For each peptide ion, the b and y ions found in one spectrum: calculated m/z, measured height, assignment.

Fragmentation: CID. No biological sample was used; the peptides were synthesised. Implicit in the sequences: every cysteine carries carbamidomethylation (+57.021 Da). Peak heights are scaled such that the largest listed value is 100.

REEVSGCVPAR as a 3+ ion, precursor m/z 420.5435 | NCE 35
172.108	13 [y3++]
175.119	1 [y1]
221.642	6 [y4++]
246.156	4 [y2]
286.151	1 [b2]
301.658	17 [y5++]
329.661	2 [b6++]
330.168	19 [y6++]
343.209	100 [y3]
373.684	15 [y7++]
409.677	38 [b7++]
415.194	4 [b3]
423.219	1 [y8++]
442.277	33 [y4]
459.211	64 [b8++]
487.740	1 [y9++]
507.737	1 [b9++]
514.262	14 [b4]
543.256	1 [b10++]
552.261	1 [y10++]
601.294	14 [b5]
602.308	13 [y5]
658.315	6 [b6]
659.329	8 [y6]
746.361	2 [y7]
818.346	11 [b7]
917.415	6 [b8]

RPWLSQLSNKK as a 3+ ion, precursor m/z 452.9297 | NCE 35
138.108	1 [y2++]
147.113	6 [y1]
195.129	3 [y3++]
220.624	1 [b3++]
238.645	4 [y4++]
254.161	51 [b2]
275.208	4 [y2]
277.166	5 [b4++]
295.187	21 [y5++]
320.682	14 [b5++]
359.216	13 [y6++]
384.711	14 [b6++]
389.251	17 [y3]
402.732	36 [y7++]
440.240	38 [b3]
441.253	98 [b7++]
459.274	7 [y8++]
476.283	100 [y4]
484.769	4 [b8++]
552.314	8 [y9++]
553.325	84 [b4]
589.367	93 [y5]
600.840	11 [y10++]
605.838	9 [b10++]
640.357	31 [b5]
717.425	29 [y6]
768.415	47 [b6]
804.457	17 [y7]
881.499	3 [b7]
917.541	1 [y8]
968.531	1 [b8]
1082.574	1 [b9]
1103.621	1 [y9]

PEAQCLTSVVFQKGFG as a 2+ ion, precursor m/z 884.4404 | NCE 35
280.129	2 [y3]
298.140	11 [b3]
408.224	41 [y4]
426.198	25 [b4]
441.248	1 [y8++]
484.764	2 [y9++]
535.287	1 [y10++]
536.283	17 [y5]
586.229	11 [b5]
591.830	3 [y11++]
683.351	93 [y6]
699.313	24 [b6]
771.393	13 [y14++]
773.390	37 [b14++]
782.420	100 [y7]
800.361	28 [b7]
835.914	5 [y15++]
846.924	49 [b15++]
887.393	2 [b8]
968.520	81 [y9]
986.461	24 [b9]
1069.568	45 [y10]
1085.530	71 [b10]
1182.652	14 [y11]
1232.598	19 [b11]
1342.682	35 [y12]
1360.657	23 [b12]
1470.741	9 [y13]
1488.752	2 [b13]
1541.778	13 [y14]
1545.773	1 [b14]
1670.821	1 [y15]

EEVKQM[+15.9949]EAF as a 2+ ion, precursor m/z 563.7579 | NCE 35
166.086	34 [y1]
237.123	29 [y2]
259.092	13 [b2]
358.161	9 [b3]
366.166	11 [y3]
381.179	1 [b6++]
385.181	1 [y6++]
434.715	15 [y7++]
445.700	9 [b7++]
481.218	100 [b8++]
486.256	2 [b4]
499.237	1 [y8++]
513.201	12 [y4]
614.314	3 [b5]
641.260	17 [y5]
761.350	7 [b6]
769.355	70 [y6]
868.423	22 [y7]
890.392	15 [b7]
961.430	22 [b8]
997.466	1 [y8]

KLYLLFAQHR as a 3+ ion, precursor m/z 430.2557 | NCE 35
156.593	3 [y2++]
175.119	26 [y1]
203.128	1 [b3++]
220.622	4 [y3++]
242.186	18 [b2]
256.140	20 [y4++]
312.178	30 [y2]
316.213	5 [b5++]
389.747	13 [b6++]
405.250	2 [b3]
425.265	6 [b7++]
440.236	42 [y3]
442.759	14 [y7++]
511.274	57 [y4]
518.334	32 [b4]
524.290	61 [y8++]
557.824	8 [b9++]
580.832	100 [y9++]
631.418	54 [b5]
658.342	32 [y5]
771.426	6 [y6]
778.486	19 [b6]
849.523	2 [b7]
884.510	1 [y7]
977.582	1 [b8]

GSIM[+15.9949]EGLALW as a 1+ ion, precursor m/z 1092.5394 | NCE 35
318.181	1 [y2]
389.218	1 [y3]
405.180	1 [b4]
502.302	1 [y4]
534.223	2 [b5]
559.324	2 [y5]
591.244	1 [b6]
688.366	7 [y6]
704.328	11 [b7]
775.365	39 [b8]
835.402	5 [y7]
888.450	100 [b9]
948.486	2 [y8]
1035.518	1 [y9]

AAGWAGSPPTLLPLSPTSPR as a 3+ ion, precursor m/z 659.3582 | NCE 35
200.103	1 [b3]
272.172	2 [y2]
279.156	1 [y5++]
322.672	1 [y6++]
359.204	2 [y3]
379.214	1 [y7++]
386.182	14 [b4]
427.740	36 [y8++]
457.219	18 [b5]
460.251	1 [y4]
484.282	4 [y9++]
514.241	5 [b6]
540.824	4 [y10++]
557.304	17 [y5]
591.348	2 [y11++]
601.273	8 [b7]
639.874	2 [y12++]
644.336	18 [y6]
688.401	31 [y13++]
698.326	3 [b8]
731.917	12 [y14++]
757.420	4 [y7]
760.428	80 [y15++]
795.946	100 [y16++]
854.473	41 [y8]
888.986	13 [y17++]
896.426	2 [b10]
917.497	12 [y18++]
967.557	2 [y9]
1009.510	16 [b11]
1080.641	1 [y10]
1122.594	28 [b12]
1219.647	1 [b13]
1278.742	1 [y12]
1332.731	1 [b14]
1419.763	1 [b15]
1516.816	1 [b16]

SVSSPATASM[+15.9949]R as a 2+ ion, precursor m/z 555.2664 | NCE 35
175.119	2 [y1]
187.108	21 [b2]
274.140	7 [b3]
291.139	1 [y5++]
322.154	3 [y2]
361.172	9 [b4]
375.184	50 [y7++]
409.186	20 [y3]
418.700	12 [y8++]
458.225	1 [b5]
462.216	72 [y9++]
480.223	15 [y4]
529.262	6 [b6]
581.271	14 [y5]
630.309	3 [b7]
652.308	5 [y6]
701.346	5 [b8]
749.361	100 [y7]
788.378	1 [b9]
836.393	18 [y8]
923.425	71 [y9]
935.414	2 [b10]

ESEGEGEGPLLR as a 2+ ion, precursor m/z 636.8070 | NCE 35
217.082	1 [b2]
288.203	16 [y2]
346.124	2 [b3]
401.287	4 [y3]
403.146	2 [b4]
464.248	5 [y9++]
498.340	24 [y4]
528.770	9 [y10++]
532.189	15 [b5]
555.361	100 [y5]
572.286	9 [y11++]
589.210	4 [b6]
684.404	17 [y6]
718.253	16 [b7]
741.425	93 [y7]
775.274	4 [b8]
870.468	9 [y8]
872.327	1 [b9]
927.489	11 [y9]
985.411	5 [b10]
1056.532	2 [y10]
1098.495	9 [b11]
1143.564	5 [y11]

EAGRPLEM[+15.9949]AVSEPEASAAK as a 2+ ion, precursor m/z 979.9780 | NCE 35
289.187	1 [y3]
376.219	6 [y4]
414.210	8 [b4]
445.217	1 [y9++]
447.256	12 [y5]
486.234	5 [b9++]
511.262	3 [b5]
530.269	2 [y11++]
576.299	4 [y6]
579.285	3 [b11++]
624.346	7 [b6]
673.352	33 [y7]
692.332	5 [b13++]
724.851	6 [y14++]
753.389	21 [b7]
756.854	3 [b14++]
773.377	45 [y15++]
792.372	9 [b15++]
802.394	26 [y8]
835.888	10 [b16++]
851.427	14 [y16++]
871.407	11 [b17++]
889.426	26 [y9]
900.424	6 [b8]
906.925	14 [b18++]
915.457	46 [y18++]
971.461	100 [b9]
988.495	7 [y10]
1059.532	10 [y11]
1070.530	12 [b10]
1157.562	11 [b11]
1206.567	7 [y12]
1286.604	31 [b12]
1335.610	2 [y13]
1448.694	3 [y14]
1512.700	9 [b14]
1545.746	26 [y15]
1583.737	2 [b15]
1670.769	2 [b16]
1701.848	1 [y16]
1741.806	3 [b17]
1758.869	1 [y17]
1812.843	4 [b18]
1829.906	1 [y18]

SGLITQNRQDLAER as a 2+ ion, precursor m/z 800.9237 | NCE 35
258.145	5 [b3]
304.162	2 [y2]
371.229	1 [b4]
375.199	4 [y3]
435.743	1 [b8++]
444.238	1 [y7++]
472.277	1 [b5]
488.283	78 [y4]
501.260	1 [y8++]
557.286	2 [b10++]
565.289	2 [y9++]
600.335	1 [b6]
603.310	7 [y5]
613.828	2 [b11++]
615.813	2 [y10++]
649.347	1 [b12++]
672.355	3 [y11++]
714.378	3 [b7]
728.897	3 [y12++]
731.368	7 [y6]
757.408	2 [y13++]
870.479	9 [b8]
887.469	1 [y7]
998.538	3 [b9]
1001.512	1 [y8]
1113.565	100 [b10]
1129.571	1 [y9]
1226.649	7 [b11]
1230.619	1 [y10]
1297.686	7 [b12]
1343.703	1 [y11]
1426.729	23 [b13]
1456.787	1 [y12]

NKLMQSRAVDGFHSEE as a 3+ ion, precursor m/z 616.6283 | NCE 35
243.145	7 [b2]
244.138	1 [b4++]
251.101	1 [y4++]
277.103	1 [y2]
308.168	1 [b5++]
353.146	1 [y6++]
356.229	9 [b3]
364.135	3 [y3]
410.659	1 [y7++]
429.734	2 [b7++]
460.193	1 [y8++]
465.253	2 [b8++]
487.270	4 [b4]
495.712	5 [y9++]
501.194	8 [y4]
514.787	5 [b9++]
572.301	14 [b10++]
573.762	2 [y10++]
648.262	1 [y5]
674.346	5 [b12++]
681.308	9 [y12++]
702.360	1 [b6]
705.284	15 [y6]
742.875	16 [b13++]
746.828	63 [y13++]
786.391	10 [b14++]
803.370	100 [y14++]
820.311	6 [y7]
850.912	3 [b15++]
858.461	1 [b7]
867.417	1 [y15++]
919.379	1 [y8]
929.499	1 [b8]
990.416	2 [y9]
1028.567	1 [b9]
1143.594	1 [b10]
1146.517	1 [y10]
1200.615	1 [b11]
1233.549	1 [y11]
1347.684	1 [b12]